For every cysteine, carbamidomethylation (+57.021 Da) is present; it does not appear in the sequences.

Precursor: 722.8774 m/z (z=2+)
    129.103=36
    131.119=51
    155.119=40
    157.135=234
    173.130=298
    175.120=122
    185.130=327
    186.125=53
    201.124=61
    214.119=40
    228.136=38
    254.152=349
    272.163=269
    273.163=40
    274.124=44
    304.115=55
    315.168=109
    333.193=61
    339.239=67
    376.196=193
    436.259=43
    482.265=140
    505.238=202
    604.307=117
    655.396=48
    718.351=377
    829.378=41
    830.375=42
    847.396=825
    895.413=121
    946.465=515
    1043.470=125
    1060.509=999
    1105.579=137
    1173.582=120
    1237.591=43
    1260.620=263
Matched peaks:
mz,ion
157.14,a2
173.13,int. SI-CO
175.12,y1
185.13,b2
186.13,int. NV-CO
201.12,int. SI
214.12,int. NV
228.14,int. IN
254.15,b3-H2O
272.16,b3
315.17,int. SIN
376.20,y3
482.27,b5-NH3
505.24,y4
604.31,y5
718.35,y6
829.38,y7-H2O
830.38,y7-NH3
847.40,y7
946.47,y8
1043.47,y9-NH3
1060.51,y9
1173.58,y10
1260.62,y11
Proposed peptide: LASINVENVESNR - confident
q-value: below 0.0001 | From protein: Fructose-bisphosphate aldolase 6, cytosolic (FBA6, Q9SJQ9) | Position in protein: 40-52 | Species: Arabidopsis thaliana | Order taken from the database: L1-A2, S11-N12

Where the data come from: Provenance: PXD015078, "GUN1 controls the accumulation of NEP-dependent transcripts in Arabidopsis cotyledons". The sample was sourced from Arabidopsis thaliana. Sample conditions: strain: Col-0; genotype: wild type; material: seedlings (cotyledons); treatment: lincomycin; time: 6 days after sowing; extract: soluble protein fraction. Digest: trypsin. Measurements were performed with Q Exactive as the instrument.